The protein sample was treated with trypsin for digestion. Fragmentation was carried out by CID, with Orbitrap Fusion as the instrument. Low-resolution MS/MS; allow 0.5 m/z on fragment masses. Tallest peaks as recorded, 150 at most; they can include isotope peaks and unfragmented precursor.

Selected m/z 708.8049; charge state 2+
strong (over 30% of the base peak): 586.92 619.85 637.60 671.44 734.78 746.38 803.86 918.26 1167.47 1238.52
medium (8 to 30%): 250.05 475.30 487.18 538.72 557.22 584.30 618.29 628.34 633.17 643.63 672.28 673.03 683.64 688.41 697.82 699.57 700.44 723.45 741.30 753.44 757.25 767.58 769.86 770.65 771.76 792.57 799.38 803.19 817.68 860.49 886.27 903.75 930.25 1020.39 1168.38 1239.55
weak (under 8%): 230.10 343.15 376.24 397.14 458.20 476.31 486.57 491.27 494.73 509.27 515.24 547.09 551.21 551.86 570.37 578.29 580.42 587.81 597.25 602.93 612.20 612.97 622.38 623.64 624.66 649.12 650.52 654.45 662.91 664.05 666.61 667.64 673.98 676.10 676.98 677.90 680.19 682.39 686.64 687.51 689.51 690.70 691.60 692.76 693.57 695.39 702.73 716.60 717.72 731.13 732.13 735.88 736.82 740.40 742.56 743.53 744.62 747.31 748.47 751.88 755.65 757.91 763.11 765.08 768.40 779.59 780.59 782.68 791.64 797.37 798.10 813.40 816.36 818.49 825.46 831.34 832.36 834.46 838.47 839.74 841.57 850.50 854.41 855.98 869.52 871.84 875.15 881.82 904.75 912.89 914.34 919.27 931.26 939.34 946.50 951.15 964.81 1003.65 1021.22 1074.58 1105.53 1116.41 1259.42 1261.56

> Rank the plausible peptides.
[TMT6plex]-AWC[Carbamidomethyl]VNC[Carbamidomethyl]FAC[Carbamidomethyl], 99%

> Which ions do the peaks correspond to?
y2: 250.05
y3: 397.14
b2: 487.18
y4: 557.22
y5: 671.44
y5+i: 672.28
b4: 746.38
b4+i: 747.31
b5: 860.49
y7: 930.25
y7+i: 931.26
b6: 1020.39
b6+i: 1021.22
y8: 1116.41
b7: 1167.47
b7+i: 1168.38
b8: 1238.52
b8+i: 1239.55

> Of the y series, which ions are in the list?
y2, y3, y4, y5, y7 and y8.

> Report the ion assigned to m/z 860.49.
The ion b5 accounts for m/z 860.49: the first 5 residues (AWCVN), charge 1+.